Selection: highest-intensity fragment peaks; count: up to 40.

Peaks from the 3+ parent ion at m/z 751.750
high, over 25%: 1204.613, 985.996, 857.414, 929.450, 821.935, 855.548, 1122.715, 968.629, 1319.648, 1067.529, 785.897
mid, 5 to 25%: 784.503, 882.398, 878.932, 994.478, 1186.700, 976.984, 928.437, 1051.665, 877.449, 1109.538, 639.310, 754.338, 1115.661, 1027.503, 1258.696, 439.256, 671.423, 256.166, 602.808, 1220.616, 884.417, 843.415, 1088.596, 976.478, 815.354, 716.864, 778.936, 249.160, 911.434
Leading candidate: ALALIEPLLDPLHPAHEEFK - highly likely, 90%
Mods: none | Monoisotopic mass: 2252.2205 Da | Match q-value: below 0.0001 | Source protein: Branchpoint-bridging protein (BN1205_099960, B6K9F2) | Taxon: Toxoplasma gondii | Precursor neutral mass: 2252.228 Da
Labelled peaks:
857.414 → y7
994.478 → y8
1204.613 → y10
602.808 → y10 2+
1319.648 → y11
716.864 → y12 2+
821.935 → y14 2+
256.166 → b3
976.478 → y8-H2O
877.449 → y15-H2O 2+
439.256 → internal-PLLD

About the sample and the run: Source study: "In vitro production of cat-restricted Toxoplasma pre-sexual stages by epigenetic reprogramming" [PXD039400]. Species listed for the study: Homo sapiens and Toxoplasma gondii RH. Conditions of this sample: strain: RH AP2XII-1 mAID / AP2XI-2 mAID; material: infected human foreskin fibroblast cells; genotype: AP2XII-1 and AP2XI-2 conditional double knockdown (auxin-inducible degron); treatment: indole-3-acetic acid (AP2 depletion); time: 48 h; medium: DMEM with 10% fetal bovine serum. Digestion of the proteins employed trypsin. Analysis was carried out on Q Exactive HF.